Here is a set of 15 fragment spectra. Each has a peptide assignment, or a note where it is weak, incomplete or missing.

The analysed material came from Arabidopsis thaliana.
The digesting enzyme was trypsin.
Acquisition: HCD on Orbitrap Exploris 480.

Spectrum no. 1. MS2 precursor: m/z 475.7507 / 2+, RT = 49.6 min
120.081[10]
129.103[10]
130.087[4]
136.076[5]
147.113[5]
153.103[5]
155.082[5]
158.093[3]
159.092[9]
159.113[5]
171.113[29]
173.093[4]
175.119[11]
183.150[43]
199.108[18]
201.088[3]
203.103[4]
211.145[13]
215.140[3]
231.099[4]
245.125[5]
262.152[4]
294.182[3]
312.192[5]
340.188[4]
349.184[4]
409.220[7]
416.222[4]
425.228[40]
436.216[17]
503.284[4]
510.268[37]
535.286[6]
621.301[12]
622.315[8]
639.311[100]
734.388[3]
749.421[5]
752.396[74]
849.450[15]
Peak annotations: 175.119: y1; 262.152: y2; 409.220: y3; 510.268: y4; 639.311: y5; 752.396: y6; 849.450: y7; 425.228: y7^2; 199.108: b2; 312.192: b3; 158.093: y1-NH3; 245.125: y2-NH3; 621.301: y5-H2O; 734.388: y6-H2O; 416.222: y7-H2O^2; 294.182: b3-H2O; 171.113: a2; 183.150: int. PI-CO; 203.103: int. ET-CO; 211.145: int. PI; 231.099: int. ET; 340.188: int. PIE; 120.081: imm. F
Top hit: TPIETFSR
ID confidence: almost certain, 99%
Stretches of unproven order: none

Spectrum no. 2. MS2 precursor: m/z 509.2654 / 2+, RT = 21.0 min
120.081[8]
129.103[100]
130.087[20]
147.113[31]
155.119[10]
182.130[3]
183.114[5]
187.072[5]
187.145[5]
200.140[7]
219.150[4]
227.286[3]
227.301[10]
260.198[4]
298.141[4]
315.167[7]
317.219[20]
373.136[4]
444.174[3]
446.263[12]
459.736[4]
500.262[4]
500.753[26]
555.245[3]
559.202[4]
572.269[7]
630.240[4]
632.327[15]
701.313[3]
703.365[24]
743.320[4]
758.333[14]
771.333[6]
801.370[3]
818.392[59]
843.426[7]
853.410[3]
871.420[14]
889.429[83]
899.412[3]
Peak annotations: 147.113: y1; 260.198: y2; 317.219: y3; 446.263: y4; 632.327: y6; 703.365: y7; 818.392: y8; 889.429: y9; 200.140: b2; 315.167: b3; 572.269: b6; 701.313: b7; 758.333: b8; 871.420: b9; 129.103: y1-H2O; 130.087: y1-NH3; 801.370: y8-NH3; 182.130: b2-H2O; 183.114: b2-NH3; 298.141: b3-NH3; 555.245: b6-NH3; 853.410: b9-H2O; 843.426: a9; 500.262: p-H2O^2; 500.753: p-NH3^2; 187.072: int. AD; 373.136: int. DAGE
Top hit: KADAGEEGLK
ID confidence: almost certain, 99%
Stretches of unproven order: G5-E6

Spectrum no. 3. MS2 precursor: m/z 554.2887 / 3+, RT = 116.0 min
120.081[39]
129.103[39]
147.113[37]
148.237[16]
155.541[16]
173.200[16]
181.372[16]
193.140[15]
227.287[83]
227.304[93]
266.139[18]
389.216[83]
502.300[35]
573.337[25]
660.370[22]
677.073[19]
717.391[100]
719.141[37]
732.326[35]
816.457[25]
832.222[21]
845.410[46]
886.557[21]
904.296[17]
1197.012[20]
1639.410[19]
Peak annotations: 147.113: y1; 389.216: y4; 502.300: y5; 573.337: y6; 660.370: y7; 717.391: y8; 816.457: y9; 732.326: b7; 845.410: b8; 129.103: y1-H2O; 120.081: imm. F
Top hit: DPSLFGDLVGSAIGQGK
ID confidence: almost certain, 99%
Stretches of unproven order: D1-D7, G14-G16

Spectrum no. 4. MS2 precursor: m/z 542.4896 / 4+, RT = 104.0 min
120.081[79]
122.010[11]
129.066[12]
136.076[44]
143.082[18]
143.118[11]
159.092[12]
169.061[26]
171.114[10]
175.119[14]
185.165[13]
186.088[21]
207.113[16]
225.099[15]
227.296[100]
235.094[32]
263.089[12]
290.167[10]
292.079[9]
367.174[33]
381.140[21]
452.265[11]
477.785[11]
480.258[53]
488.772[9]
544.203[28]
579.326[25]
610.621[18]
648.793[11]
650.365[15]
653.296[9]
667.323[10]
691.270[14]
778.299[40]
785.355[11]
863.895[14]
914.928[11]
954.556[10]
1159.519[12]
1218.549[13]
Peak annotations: 175.119: y1; 381.140: y3; 544.203: y4; 691.270: y5; 778.299: y6; 186.088: b2; 169.061: b2-NH3; 120.081: imm. F; 136.076: imm. Y
Top hit: GQFYDHLLDQTASFYGC[Methylthio]R
ID confidence: highly likely, 90%
Stretches of unproven order: G1-Q2, F3-A12, G16-C17

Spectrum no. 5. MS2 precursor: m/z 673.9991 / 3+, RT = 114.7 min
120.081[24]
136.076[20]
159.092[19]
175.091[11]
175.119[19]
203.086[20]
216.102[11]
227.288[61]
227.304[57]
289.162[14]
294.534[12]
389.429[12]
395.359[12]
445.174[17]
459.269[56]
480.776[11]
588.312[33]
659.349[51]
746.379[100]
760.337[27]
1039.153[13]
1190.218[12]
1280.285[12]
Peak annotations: 175.119: y1; 289.162: y2; 459.269: y4; 588.312: y5; 659.349: y6; 746.379: y7; 203.086: b2; 760.337: b6; 175.091: a2; 445.174: int. WEE; 159.092: imm. W
Top hit: MALWEEISSNLSAEGINR
ID confidence: highly likely, 90%
Stretches of unproven order: M1-A2, L3-E6, I7-L11, G15-I16

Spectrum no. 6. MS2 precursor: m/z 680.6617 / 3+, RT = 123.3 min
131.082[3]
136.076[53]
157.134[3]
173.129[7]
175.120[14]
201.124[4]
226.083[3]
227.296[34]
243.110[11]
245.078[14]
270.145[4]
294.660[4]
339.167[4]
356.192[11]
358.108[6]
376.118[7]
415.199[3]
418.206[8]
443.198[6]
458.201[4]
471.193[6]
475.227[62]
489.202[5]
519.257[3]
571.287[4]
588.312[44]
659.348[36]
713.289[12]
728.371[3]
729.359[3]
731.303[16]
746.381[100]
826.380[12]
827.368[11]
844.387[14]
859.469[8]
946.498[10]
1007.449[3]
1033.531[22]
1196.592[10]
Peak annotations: 175.120: y1; 418.206: y3; 475.227: y4; 588.312: y5; 294.660: y5^2; 659.348: y6; 746.381: y7; 859.469: y8; 946.498: y9; 1033.531: y10; 1196.592: y11; 245.078: b2; 376.118: b3; 489.202: b4; 731.303: b6; 844.387: b7; 1007.449: b8; 458.201: y4-NH3; 571.287: y5-NH3; 728.371: y7-H2O; 729.359: y7-NH3; 358.108: b3-H2O; 471.193: b4-H2O; 713.289: b6-H2O; 826.380: b7-H2O; 827.368: b7-NH3; 173.129: int. SI-CO; 201.124: int. SI; 243.110: int. NQ; 356.192: int. LNQ; 519.257: int. NQLY; 136.076: imm. Y
Top hit: EDMLNQLYSSISAIGNER
ID confidence: almost certain, 99%
Stretches of unproven order: E1-D2, N5-Q6, N16-E17

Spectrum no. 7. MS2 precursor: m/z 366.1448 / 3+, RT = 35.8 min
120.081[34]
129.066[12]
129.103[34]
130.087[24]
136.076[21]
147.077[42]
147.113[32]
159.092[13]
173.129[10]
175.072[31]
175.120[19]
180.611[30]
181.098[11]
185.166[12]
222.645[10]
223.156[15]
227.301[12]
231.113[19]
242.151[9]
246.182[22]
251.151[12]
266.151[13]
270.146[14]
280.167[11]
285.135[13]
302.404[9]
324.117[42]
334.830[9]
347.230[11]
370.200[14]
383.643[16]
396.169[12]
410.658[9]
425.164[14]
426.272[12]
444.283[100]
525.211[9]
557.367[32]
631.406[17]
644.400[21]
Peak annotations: 175.120: y1; 324.117: y2; 425.164: y3; 410.658: y6^2; 396.169: b3-H2O; 525.211: b4-H2O; 120.081: imm. F
Top hit: EFHEETC[Methylthio]R
ID confidence: almost certain, 98%
Stretches of unproven order: E1-F2, H3-E5

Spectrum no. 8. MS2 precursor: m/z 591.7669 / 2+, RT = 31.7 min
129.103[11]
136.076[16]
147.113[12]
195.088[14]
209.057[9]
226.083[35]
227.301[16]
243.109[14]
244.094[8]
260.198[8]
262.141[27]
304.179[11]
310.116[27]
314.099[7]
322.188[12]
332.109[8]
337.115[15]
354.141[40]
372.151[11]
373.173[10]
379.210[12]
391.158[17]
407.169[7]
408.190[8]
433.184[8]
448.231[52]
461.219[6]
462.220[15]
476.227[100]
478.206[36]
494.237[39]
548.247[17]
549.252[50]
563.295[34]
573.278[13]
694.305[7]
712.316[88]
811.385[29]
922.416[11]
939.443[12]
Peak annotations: 147.113: y1; 262.141: y2; 462.220: y4; 549.252: y5; 712.316: y6; 811.385: y7; 939.443: y8; 244.094: b2; 372.151: b3; 129.103: y1-H2O; 373.173: y3-H2O; 694.305: y6-H2O; 922.416: y8-NH3; 461.219: y8-H2O^2; 226.083: b2-H2O; 354.141: b3-H2O; 243.109: int. NQ; 136.076: imm. Y
Top hit: ENQVYSAEDK
ID confidence: almost certain, 99%
Stretches of unproven order: E1-N2, A7-E8

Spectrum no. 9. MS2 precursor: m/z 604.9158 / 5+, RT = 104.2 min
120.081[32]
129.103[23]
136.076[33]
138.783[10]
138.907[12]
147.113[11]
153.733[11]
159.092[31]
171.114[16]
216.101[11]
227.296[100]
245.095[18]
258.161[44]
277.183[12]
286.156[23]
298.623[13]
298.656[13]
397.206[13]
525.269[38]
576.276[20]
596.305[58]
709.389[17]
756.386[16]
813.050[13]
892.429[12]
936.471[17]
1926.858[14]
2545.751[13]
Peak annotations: 147.113: y1; 397.206: y3; 525.269: y5; 596.305: y6; 298.656: y6^2; 709.389: y7; 286.156: b2; 129.103: y1-H2O; 258.161: a2; 171.114: int. GI; 216.101: int. SGA; 136.076: imm. Y; 159.092: imm. W
Top hit: WVIDTIVGKEDGIGVENLTGSGAIAGAYSK
ID confidence: about even, 60%

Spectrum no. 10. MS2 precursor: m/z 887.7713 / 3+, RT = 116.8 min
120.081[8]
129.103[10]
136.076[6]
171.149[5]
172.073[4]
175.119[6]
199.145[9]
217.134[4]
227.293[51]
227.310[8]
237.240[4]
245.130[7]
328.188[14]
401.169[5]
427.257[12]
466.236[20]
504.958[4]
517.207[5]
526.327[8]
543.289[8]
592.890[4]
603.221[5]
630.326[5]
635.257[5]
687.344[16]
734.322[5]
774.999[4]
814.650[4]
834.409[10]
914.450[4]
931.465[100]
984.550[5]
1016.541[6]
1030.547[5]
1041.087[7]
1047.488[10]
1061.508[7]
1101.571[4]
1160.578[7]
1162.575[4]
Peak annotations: 175.119: y1; 543.289: y5; 630.326: y6; 687.344: y7; 834.409: y8; 931.465: y9; 466.236: y9^2; 1101.571: y11; 199.145: b2; 328.188: b3; 427.257: b4; 526.327: b5; 1047.488: b10; 1160.578: b11; 914.450: y9-NH3; 171.149: a2; 217.134: int. PF-CO; 245.130: int. PF; 401.169: int. VADD; 120.081: imm. F
Top hit: VVEVVSGDC[Methylthio]LIVADDAVPFGSPAAER
ID confidence: almost certain, 99%
Stretches of unproven order: S6-L10, V12-D15, A16-V17, P22-E25

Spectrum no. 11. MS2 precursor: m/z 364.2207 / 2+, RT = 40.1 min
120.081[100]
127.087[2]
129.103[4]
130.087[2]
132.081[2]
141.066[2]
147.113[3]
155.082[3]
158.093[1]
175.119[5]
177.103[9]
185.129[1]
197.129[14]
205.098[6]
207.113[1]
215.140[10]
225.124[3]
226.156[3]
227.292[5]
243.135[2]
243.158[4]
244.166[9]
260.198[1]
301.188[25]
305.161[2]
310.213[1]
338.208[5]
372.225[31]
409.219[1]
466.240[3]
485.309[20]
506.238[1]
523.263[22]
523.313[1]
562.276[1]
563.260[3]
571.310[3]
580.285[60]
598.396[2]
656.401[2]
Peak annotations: 147.113: y1; 244.166: y2; 301.188: y3; 372.225: y4; 485.309: y5; 243.158: y5^2; 598.396: y6; 243.135: b2; 129.103: y1-H2O; 130.087: y1-NH3; 226.156: y2-H2O; 225.124: b2-H2O; 338.208: b3-H2O; 215.140: a2
Top hit: ELLAGPK
ID confidence: almost certain, 99%
Stretches of unproven order: none

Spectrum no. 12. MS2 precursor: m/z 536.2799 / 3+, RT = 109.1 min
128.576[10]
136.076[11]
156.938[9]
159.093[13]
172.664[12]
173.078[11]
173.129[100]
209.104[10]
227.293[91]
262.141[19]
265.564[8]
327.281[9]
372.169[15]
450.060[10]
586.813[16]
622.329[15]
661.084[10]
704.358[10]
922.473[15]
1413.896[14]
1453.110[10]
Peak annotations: 262.141: y2; 922.473: y7; 586.813: y9^2; 622.329: y10^2; 173.129: a2; 209.104: int. AH; 372.169: int. YAH; 136.076: imm. Y; 159.093: imm. W
Top hit: TVYAHLFDWLVDK
ID confidence: highly likely, 90%
Stretches of unproven order: T1-Y3, H5-L6, F7-V11, D12-K13

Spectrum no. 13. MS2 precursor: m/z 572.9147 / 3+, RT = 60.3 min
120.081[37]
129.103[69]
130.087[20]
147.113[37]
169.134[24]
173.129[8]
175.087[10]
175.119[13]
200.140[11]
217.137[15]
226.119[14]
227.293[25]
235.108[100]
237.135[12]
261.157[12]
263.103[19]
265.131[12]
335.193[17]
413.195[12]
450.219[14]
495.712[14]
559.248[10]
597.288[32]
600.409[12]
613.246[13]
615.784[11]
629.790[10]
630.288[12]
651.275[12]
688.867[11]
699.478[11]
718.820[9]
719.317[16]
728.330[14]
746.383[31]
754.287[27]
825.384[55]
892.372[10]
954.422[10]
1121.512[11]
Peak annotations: 147.113: y1; 335.193: y3; 450.219: y4; 597.288: y5; 728.330: y6; 825.384: y7; 413.195: y7^2; 954.422: y8; 263.103: b2; 892.372: b7; 129.103: y1-H2O; 130.087: y1-NH3; 718.820: y12-H2O^2; 719.317: y12-NH3^2; 235.108: a2; 120.081: imm. F
Top hit: DFQEDKEPMFDSTK
ID confidence: highly likely, 90%
Stretches of unproven order: D1-F2, Q3-K6, S12-T13

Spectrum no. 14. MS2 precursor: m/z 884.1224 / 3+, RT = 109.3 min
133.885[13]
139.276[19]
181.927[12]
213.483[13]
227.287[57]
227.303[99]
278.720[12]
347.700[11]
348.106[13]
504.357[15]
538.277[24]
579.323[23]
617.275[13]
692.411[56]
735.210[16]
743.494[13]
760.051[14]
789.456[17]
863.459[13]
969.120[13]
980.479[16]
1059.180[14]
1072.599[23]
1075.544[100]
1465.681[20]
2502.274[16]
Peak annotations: 863.459: y7; 1075.544: y9; 538.277: y9^2; 1465.681: y13; 579.323: b5; 692.411: b6; 789.456: b7; 1072.599: b9
Top hit: LLSHQLPPWLSDSTPDEFIEAVR
ID confidence: highly likely, 90%
Stretches of unproven order: L1-Q5, P8-W9, S11-T14, P15-D16, E17-R23

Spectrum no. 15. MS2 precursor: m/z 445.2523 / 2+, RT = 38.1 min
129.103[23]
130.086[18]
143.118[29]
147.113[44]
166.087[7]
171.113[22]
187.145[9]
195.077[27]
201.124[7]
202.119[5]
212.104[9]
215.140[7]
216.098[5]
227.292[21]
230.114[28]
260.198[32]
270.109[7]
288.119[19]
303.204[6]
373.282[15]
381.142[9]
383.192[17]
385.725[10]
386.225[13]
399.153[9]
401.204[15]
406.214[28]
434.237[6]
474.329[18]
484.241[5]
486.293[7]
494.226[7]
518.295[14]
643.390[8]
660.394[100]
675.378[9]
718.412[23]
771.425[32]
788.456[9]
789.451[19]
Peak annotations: 147.113: y1; 260.198: y2; 373.282: y3; 474.329: y4; 660.394: y6; 788.456: y7; 230.114: b2; 129.103: y1-H2O; 130.086: y1-NH3; 771.425: y7-NH3; 385.725: y7-H2O^2; 212.104: b2-H2O; 270.109: b3-NH3; 399.153: b4-NH3; 202.119: a2; 187.145: int. TL-CO; 215.140: int. TL; 288.119: int. GET; 401.204: int. GETL
Top hit: TQGETLLK
ID confidence: almost certain, 99%
Stretches of unproven order: G3-E4